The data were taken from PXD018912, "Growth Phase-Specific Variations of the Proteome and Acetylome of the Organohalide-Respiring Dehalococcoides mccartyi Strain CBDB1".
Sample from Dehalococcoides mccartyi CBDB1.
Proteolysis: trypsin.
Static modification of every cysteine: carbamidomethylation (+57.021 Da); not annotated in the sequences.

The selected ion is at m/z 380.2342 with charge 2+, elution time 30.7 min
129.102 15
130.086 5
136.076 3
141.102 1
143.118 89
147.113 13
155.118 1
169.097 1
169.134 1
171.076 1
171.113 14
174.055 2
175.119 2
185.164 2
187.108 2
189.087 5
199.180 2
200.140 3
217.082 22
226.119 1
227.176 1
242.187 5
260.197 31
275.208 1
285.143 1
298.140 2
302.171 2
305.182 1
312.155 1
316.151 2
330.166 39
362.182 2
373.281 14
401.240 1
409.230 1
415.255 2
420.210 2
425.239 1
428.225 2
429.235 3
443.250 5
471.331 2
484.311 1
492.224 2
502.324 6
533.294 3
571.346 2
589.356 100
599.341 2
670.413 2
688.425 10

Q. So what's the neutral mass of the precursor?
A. It is 758.454 Da, since (m/z − 1.00728) × 2 gives that value.

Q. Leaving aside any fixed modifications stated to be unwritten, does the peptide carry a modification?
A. No, none.

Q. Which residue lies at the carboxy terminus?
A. K (lysine).

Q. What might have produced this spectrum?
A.
1. AVSEILK [0.99]

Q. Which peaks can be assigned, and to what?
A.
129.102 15 y1-H2O+
130.086 5 y1-NH3+
136.076 3 unassigned
141.102 1 unassigned
143.118 89 a2+
147.113 13 y1+
155.118 1 unassigned
169.097 1 internal VS-H2O
169.134 1 unassigned
171.076 1 unassigned
171.113 14 b2+
174.055 2 unassigned
175.119 2 unassigned
185.164 2 unassigned
187.108 2 internal VS
189.087 5 internal SE-CO
199.180 2 internal IL-CO
200.140 3 unassigned
217.082 22 internal SE
226.119 1 unassigned
227.176 1 internal IL
242.187 5 y2-H2O+
260.197 31 y2+
275.208 1 unassigned
285.143 1 unassigned
298.140 2 internal VSE-H2O
302.171 2 unassigned
305.182 1 unassigned
312.155 1 internal SEI-H2O
316.151 2 internal VSE
330.166 39 internal SEI
362.182 2 unassigned
373.281 14 y3+
401.240 1 unassigned
409.230 1 unassigned
415.255 2 unassigned
420.210 2 unassigned
425.239 1 unassigned
428.225 2 unassigned
429.235 3 internal VSEI
443.250 5 internal SEIL
471.331 2 unassigned
484.311 1 y4-H2O+
492.224 2 unassigned
502.324 6 y4+
533.294 3 unassigned
571.346 2 y5-H2O+
589.356 100 y5+
599.341 2 unassigned
670.413 2 y6-H2O+
688.425 10 y6+

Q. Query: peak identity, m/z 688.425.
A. At m/z 688.425: y6+, corresponding to the last 6 residues (VSEILK), charge 1+.